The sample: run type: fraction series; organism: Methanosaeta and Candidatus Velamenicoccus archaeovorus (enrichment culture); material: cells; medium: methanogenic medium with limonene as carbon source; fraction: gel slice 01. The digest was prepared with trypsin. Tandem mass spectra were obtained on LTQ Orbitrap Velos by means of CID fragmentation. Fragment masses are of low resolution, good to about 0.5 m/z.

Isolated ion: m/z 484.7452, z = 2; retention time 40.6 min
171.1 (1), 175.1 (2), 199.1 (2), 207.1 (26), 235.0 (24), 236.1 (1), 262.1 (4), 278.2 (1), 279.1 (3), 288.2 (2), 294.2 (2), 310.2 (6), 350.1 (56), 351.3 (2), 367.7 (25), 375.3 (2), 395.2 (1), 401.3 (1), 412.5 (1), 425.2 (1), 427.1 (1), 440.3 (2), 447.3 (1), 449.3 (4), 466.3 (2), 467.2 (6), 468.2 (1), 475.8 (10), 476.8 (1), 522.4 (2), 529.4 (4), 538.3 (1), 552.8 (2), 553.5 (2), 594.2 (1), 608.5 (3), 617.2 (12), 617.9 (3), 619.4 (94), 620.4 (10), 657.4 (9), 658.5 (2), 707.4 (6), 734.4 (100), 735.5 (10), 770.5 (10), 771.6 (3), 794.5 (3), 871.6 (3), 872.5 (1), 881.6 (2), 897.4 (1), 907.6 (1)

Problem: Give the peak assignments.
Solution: y2 +SR 262.1; y5 +PFL 619.4; y5(2+) 310.2; y6 +D 734.4; y6(2+) 367.7; y7(2+) +Y 449.3; b2 +AY 235.0; b3 +D 350.1; b6 +PFL 707.4; b7 +S 794.5; a2 207.1; p-H2O(2+) 475.8; b3 M+1 351.3; y5 M+1 620.4; y6 M+1 735.5

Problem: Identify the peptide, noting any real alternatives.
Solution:
1) AYDPFLSR, probability 99%